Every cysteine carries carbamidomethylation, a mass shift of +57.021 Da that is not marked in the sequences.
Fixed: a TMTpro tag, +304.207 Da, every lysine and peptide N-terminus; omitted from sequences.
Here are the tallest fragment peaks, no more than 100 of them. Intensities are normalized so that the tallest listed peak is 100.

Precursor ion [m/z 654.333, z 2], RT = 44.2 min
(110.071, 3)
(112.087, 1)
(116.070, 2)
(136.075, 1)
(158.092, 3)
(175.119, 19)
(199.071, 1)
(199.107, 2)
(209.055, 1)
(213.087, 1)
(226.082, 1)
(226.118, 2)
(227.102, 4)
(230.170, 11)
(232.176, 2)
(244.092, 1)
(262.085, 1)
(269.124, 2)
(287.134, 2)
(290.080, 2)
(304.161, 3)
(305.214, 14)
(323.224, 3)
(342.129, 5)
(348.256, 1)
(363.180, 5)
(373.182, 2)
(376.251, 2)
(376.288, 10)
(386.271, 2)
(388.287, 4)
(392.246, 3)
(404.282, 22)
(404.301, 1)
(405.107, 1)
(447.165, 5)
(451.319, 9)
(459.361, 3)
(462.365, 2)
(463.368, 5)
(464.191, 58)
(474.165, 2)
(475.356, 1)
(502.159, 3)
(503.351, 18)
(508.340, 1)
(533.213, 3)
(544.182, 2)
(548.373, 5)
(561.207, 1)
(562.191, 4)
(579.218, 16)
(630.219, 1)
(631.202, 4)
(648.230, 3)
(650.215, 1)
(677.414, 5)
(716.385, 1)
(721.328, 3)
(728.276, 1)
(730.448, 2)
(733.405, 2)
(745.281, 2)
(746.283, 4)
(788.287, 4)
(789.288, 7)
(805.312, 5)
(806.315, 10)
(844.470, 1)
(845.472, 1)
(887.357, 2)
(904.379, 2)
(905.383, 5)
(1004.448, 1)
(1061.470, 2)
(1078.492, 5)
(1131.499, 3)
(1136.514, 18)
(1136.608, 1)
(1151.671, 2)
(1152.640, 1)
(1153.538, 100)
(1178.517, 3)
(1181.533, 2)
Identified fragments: y1 (175.119) | y2 (304.161) | y3 (464.191) | y4 (579.218) | y6 (805.312) | y7 (904.379) | b1 (404.282) | b2 (503.351) | b5 (844.470) | y1-NH3 (158.092) | y2-NH3 (287.134) | y3-NH3 (447.165) | y4-H2O (561.207) | y4-NH3 (562.191) | y6-NH3 (788.287) | y7-NH3 (887.357) | a1 (376.288) | a2 (475.356) | int(PEN[Deamidated]) (342.129) | int(EN[Deamidated]C) (405.107) | int(PEN[Deamidated]C) (502.159) | int(PEN[Deamidated]CE) (631.202) | imm(R-NH3) (112.087) | whole tag (305.214)
Putative IDs:
  VVPEN[Deamidated]CER [0.99]
Modified residues: deamidation on N5
Calculated mass: 1306.6512 Da
Intensity explained: 43%
Cleavages seen: 6 of 7
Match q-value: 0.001
Protein match: Peptidyl-prolyl cis-trans isomerase FKBP9 (Fkbp9, Q9Z247)
Position in protein: 266-273
Organism: Mus musculus
Order not shown by the fragments: P3-E4

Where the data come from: The biological material was derived from Mus musculus. Sample conditions: material: chondrocytes; extract: total protein (unenriched); fraction: 02. Enzymatic digestion was performed using trypsin. MS instrument: Orbitrap Fusion Lumos.